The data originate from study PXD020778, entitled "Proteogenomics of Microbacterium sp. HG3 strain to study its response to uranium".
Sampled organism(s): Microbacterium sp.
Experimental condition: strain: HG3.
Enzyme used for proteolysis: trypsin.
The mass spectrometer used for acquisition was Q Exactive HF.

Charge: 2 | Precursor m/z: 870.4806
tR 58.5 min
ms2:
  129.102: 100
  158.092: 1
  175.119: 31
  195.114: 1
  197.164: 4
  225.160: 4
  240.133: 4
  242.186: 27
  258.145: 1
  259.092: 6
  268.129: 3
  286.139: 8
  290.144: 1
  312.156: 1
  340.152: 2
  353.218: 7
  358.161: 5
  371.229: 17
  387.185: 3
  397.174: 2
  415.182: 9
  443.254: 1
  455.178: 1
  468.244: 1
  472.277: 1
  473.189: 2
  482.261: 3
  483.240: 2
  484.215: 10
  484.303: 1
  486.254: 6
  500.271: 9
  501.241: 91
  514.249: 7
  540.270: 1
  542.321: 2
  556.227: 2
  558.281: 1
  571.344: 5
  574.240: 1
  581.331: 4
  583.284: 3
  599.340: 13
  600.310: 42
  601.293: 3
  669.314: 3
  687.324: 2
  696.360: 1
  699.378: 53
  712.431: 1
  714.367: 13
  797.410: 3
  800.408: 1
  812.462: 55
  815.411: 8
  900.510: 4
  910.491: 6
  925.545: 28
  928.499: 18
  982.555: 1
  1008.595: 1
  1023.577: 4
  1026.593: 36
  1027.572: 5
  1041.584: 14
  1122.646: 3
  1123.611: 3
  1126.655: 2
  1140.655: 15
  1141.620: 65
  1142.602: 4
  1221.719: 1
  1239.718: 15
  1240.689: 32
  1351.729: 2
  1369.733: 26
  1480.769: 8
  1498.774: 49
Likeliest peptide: LKEEVDTLIVVPNDR (near certain, 99%)
Formula: C76H130N20O26 | Error: +0.1 ppm | Backbone bonds with an ion: 12 of 14 | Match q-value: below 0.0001 | Observed mass: 1738.947 Da
Fragment ions:
175.119: y1+ +R
290.144: y2+ +D
501.241: y4+ +PN
600.310: y5+ +V
699.378: y6+ +V
812.462: y7+ +I
925.545: y8+ +L
1026.593: y9+ +T
1141.620: y10+ +D
1240.689: y11+ +V
1369.733: y12+ +E
1498.774: y13+ +E
242.186: b2+ +LK
371.229: b3+ +E
500.271: b4+ +E
599.340: b5+ +V
714.367: b6+ +D
815.411: b7+ +T
928.499: b8+ +L
1041.584: b9+ +I
1140.655: b10+ +V
1239.718: b11+ +V
158.092: y1-NH3+
484.215: y4-NH3+
583.284: y5-NH3+
1351.729: y12-H2O+
1480.769: y13-H2O+
225.160: b2-NH3+
353.218: b3-H2O+
482.261: b4-H2O+
483.240: b4-NH3+
581.331: b5-H2O+
696.360: b6-H2O+
797.410: b7-H2O+
910.491: b8-H2O+
1023.577: b9-H2O+
1122.646: b10-H2O+
472.277: a4+
571.344: a5+
240.133: internal-KE-H2O
258.145: internal-KE
259.092: internal-EE
340.152: internal-EEV-H2O
358.161: internal-EEV
387.185: internal-KEE
473.189: internal-EEVD
486.254: internal-KEEV